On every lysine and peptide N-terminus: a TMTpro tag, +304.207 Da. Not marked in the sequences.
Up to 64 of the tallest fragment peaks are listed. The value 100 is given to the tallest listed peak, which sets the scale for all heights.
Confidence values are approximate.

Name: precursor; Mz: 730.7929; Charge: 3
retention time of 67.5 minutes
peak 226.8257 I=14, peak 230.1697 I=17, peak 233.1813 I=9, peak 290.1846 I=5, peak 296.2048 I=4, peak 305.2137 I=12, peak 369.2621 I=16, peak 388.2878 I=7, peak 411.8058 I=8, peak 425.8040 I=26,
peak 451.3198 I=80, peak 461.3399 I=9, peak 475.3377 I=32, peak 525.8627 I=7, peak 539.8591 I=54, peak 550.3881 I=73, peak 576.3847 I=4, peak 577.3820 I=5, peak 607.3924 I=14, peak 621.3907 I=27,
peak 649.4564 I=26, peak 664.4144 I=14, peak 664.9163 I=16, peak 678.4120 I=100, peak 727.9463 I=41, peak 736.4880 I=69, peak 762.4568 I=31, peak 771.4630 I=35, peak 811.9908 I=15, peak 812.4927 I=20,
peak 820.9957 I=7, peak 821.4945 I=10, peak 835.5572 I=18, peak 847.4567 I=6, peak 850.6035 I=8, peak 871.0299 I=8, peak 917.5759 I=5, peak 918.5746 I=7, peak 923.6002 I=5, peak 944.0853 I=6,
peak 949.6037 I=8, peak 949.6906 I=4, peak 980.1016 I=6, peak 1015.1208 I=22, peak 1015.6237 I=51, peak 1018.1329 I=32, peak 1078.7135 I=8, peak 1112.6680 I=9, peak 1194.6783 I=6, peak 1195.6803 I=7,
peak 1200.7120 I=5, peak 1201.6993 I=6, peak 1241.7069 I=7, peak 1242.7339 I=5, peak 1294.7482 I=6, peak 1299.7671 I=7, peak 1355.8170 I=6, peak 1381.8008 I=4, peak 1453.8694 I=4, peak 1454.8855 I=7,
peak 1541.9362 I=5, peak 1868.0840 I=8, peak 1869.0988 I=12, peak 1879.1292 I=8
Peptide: KLVEYNVSVVK
Match confidence: 0.99
PTMs: only the fixed ones
Calculated monoisotopic mass: 2189.3605 Da
Precursor error: -1.7 ppm
From protein: Putative polyketide cyclase (Bd1923, Q6MLT2)
Taxon: Bdellovibrio bacteriovorus
Matched peaks: b6++ at 678.4120 | y1+ at 451.3198 | y2+ at 550.3881 | y4+ at 736.4880 | b4++ at 539.8591 | b7++ at 727.9463 | b8++ at 771.4630 | b3++ at 475.3377 | b8-H2O++ at 762.4568 | b5++ at 621.3907 | y3+ at 649.4564 | b2++ at 425.8040 | b9-H2O++ M+1 at 812.4927 | y5+ at 835.5572 | b1++ at 369.2621 | b9-H2O++ at 811.9908 | whole tag at 305.2137 | b9++ M+1 at 821.4945 | y7+ at 1112.6680 | y6+ at 949.6037 | b2+ at 850.6035 | b4+ at 1078.7135 | y8+ at 1241.7069 | b7+ at 1454.8855 | b9++ at 820.9957 | b6+ at 1355.8170 | y10+ at 1453.8694

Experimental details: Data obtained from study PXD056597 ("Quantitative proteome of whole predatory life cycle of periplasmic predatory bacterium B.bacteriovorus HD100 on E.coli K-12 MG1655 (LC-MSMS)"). The biological source of the sample is Bdellovibrio bacteriovorus HD100. Proteins were subjected to digestion with trypsin. Spectra were acquired on Orbitrap Fusion Lumos.